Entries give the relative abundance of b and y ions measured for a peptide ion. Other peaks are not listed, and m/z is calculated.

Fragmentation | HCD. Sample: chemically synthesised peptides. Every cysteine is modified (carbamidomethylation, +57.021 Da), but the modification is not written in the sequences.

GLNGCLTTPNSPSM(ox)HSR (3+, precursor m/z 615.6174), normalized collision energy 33
mz=171.113 int=28 "b_2"
mz=175.119 int=9 "y_1"
mz=262.151 int=8 "y_2"
mz=285.156 int=8 "b_3"
mz=342.177 int=9 "b_4"
mz=365.669 int=20 "y_6²⁺"
mz=399.210 int=8 "y_3"
mz=409.185 int=8 "y_7²⁺"
mz=466.206 int=7 "y_8²⁺"
mz=514.733 int=100 "y_9²⁺"
mz=565.256 int=24 "y_10²⁺"
mz=615.780 int=20 "y_11²⁺"
mz=633.277 int=10 "y_5"
mz=672.322 int=7 "y_12²⁺"
mz=730.330 int=49 "y_6"
mz=752.338 int=3 "y_13²⁺"
mz=817.362 int=21 "y_7"
mz=931.405 int=17 "y_8"
mz=1028.458 int=62 "y_9"
mz=1129.505 int=7 "y_10"
mz=1230.553 int=7 "y_11"

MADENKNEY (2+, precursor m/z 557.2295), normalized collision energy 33
mz=182.081 int=74 "y_1"
mz=203.085 int=100 "b_2"
mz=318.112 int=48 "b_3"
mz=425.167 int=6 "y_3"
mz=447.154 int=8 "b_4"
mz=553.262 int=38 "y_4"
mz=561.197 int=8 "b_5"
mz=667.305 int=33 "y_5"
mz=689.292 int=11 "b_6"
mz=796.347 int=29 "y_6"
mz=803.335 int=24 "b_7"
mz=911.374 int=85 "y_7"
mz=932.378 int=29 "b_8"
mz=982.411 int=63 "y_8"

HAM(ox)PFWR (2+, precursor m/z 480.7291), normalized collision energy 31
mz=175.119 int=49 "y_1"
mz=209.103 int=100 "b_2"
mz=356.139 int=4 "b_3"
mz=508.267 int=3 "y_3"
mz=605.319 int=88 "y_4"
mz=752.355 int=46 "y_5"
mz=823.392 int=38 "y_6"

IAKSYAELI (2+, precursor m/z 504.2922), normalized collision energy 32
mz=132.102 int=73 "y_1"
mz=185.128 int=13 "b_2"
mz=245.186 int=55 "y_2"
mz=382.203 int=11 "b_7²⁺"
mz=438.745 int=6 "b_8²⁺"
mz=634.356 int=23 "b_6"
mz=763.398 int=100 "b_7"
mz=823.456 int=14 "y_7"
mz=876.483 int=22 "b_8"
mz=894.493 int=12 "y_8"

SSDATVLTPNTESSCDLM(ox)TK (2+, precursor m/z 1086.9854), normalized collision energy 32
mz=147.113 int=4 "y_1"
mz=248.160 int=6 "y_2"
mz=290.098 int=16 "b_3"
mz=361.135 int=17 "b_4"
mz=395.196 int=9 "y_3"
mz=462.183 int=24 "b_5"
mz=508.280 int=9 "y_4"
mz=561.251 int=12 "b_6"
mz=623.307 int=7 "y_5"
mz=674.336 int=11 "b_7"
mz=699.797 int=6 "y_12²⁺"
mz=750.321 int=7 "y_13²⁺"
mz=783.338 int=8 "y_6"
mz=870.370 int=8 "y_7"
mz=957.402 int=19 "y_8"
mz=1087.527 int=52 "b_11"
mz=1187.492 int=6 "y_10"
mz=1301.535 int=11 "y_11"
mz=1398.588 int=100 "y_12"
mz=1499.635 int=38 "y_13"
mz=1612.719 int=26 "y_14"

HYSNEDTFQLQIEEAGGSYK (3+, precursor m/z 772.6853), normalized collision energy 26
mz=147.113 int=4 "y_1"
mz=301.130 int=6 "b_2"
mz=310.176 int=7 "y_2"
mz=373.641 int=3 "b_6²⁺"
mz=388.162 int=3 "b_3"
mz=397.208 int=5 "y_3"
mz=420.690 int=2 "y_8²⁺"
mz=424.164 int=11 "b_7²⁺"
mz=454.230 int=7 "y_4"
mz=477.232 int=5 "y_9²⁺"
mz=497.699 int=17 "b_8²⁺"
mz=502.204 int=3 "b_4"
mz=511.251 int=26 "y_5"
mz=541.262 int=3 "y_10²⁺"
mz=561.728 int=21 "b_9²⁺"
mz=582.288 int=27 "y_6"
mz=597.804 int=4 "y_11²⁺"
mz=618.270 int=28 "b_10²⁺"
mz=631.247 int=8 "b_5"
mz=682.299 int=5 "b_11²⁺"
mz=711.331 int=37 "y_7"
mz=738.841 int=9 "b_12²⁺"
mz=746.274 int=19 "b_6"
mz=840.373 int=100 "y_8"
mz=847.322 int=65 "b_7"
mz=953.457 int=75 "y_9"
mz=994.390 int=33 "b_8"
mz=1081.516 int=45 "y_10"
mz=1122.449 int=70 "b_9"
mz=1194.600 int=35 "y_11"
mz=1235.533 int=21 "b_10"
mz=1322.659 int=7 "y_12"
mz=1363.591 int=19 "b_11"